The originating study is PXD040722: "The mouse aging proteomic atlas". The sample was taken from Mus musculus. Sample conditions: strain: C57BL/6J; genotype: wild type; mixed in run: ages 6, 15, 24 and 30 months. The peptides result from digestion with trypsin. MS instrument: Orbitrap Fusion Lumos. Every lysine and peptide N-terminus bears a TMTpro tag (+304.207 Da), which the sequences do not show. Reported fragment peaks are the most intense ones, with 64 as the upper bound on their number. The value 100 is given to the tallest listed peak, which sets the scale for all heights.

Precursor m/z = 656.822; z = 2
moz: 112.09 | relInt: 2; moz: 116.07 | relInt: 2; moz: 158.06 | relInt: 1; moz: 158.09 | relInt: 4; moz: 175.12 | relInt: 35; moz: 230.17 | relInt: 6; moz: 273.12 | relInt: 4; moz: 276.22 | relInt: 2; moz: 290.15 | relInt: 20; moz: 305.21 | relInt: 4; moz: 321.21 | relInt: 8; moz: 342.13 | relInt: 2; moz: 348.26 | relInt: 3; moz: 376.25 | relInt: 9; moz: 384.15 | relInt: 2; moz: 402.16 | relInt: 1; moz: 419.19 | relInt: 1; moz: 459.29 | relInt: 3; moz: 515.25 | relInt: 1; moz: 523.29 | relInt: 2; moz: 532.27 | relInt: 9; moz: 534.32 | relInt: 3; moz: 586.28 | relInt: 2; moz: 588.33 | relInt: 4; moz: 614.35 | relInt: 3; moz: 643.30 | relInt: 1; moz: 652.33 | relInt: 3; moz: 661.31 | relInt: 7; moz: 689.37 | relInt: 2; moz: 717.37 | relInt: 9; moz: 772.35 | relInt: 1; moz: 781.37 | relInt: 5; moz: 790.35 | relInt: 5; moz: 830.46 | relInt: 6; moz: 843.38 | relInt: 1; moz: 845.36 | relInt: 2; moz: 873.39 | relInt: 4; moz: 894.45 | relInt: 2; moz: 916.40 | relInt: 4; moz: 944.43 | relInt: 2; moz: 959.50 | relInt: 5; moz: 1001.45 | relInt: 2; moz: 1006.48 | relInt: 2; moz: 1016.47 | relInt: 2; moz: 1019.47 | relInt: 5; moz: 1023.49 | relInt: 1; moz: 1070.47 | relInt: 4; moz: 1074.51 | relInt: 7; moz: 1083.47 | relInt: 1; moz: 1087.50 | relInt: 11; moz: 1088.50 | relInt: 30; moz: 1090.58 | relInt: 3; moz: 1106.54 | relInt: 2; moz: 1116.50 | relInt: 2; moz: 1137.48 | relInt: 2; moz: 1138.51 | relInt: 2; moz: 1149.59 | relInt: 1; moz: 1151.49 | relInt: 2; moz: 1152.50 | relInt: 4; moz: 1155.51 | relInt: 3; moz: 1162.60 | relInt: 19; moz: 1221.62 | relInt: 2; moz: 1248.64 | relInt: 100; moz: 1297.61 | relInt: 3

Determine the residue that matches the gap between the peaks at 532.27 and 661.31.
Delta = 129.04; match: glutamate (E) (residue mass 129.04).

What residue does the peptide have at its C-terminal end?
R (arginine).

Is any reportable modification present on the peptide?
Reportable modification: yes; oxidation on M2.

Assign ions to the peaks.
m/z 175.12: y_1 +R
m/z 290.15: y_2 +D
m/z 419.19: y_3 +E
m/z 532.27: y_4 +L
m/z 661.31: y_5 +E
m/z 790.35: y_6 +E
m/z 376.25: b_1 +A
m/z 523.29: b_2 +M[Oxidation]
m/z 652.33: b_3 +E
m/z 781.37: b_4 +E
m/z 894.45: b_5 +L
m/z 1023.49: b_6 +E
m/z 158.09: y_1-NH3
m/z 273.12: y_2-NH3
m/z 402.16: y_3-NH3
m/z 515.25: y_4-NH3
m/z 643.30: y_5-H2O
m/z 772.35: y_6-H2O
m/z 873.39: y_7-CH4SO
m/z 459.29: b_2-CH4SO
m/z 588.33: b_3-CH4SO
m/z 717.37: b_4-CH4SO
m/z 830.46: b_5-CH4SO
m/z 959.50: b_6-CH4SO
m/z 348.26: a_1
m/z 112.09: immonium R-NH3
m/z 305.21: intact tag

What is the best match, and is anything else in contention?
AM[Oxidation]EELEDR
ID confidence: 0.99
Competing matches: none in contention

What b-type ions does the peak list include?
b1, b2, b3, b4, b5 and b6.

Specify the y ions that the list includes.
y1, y2, y3, y4, y5 and y6.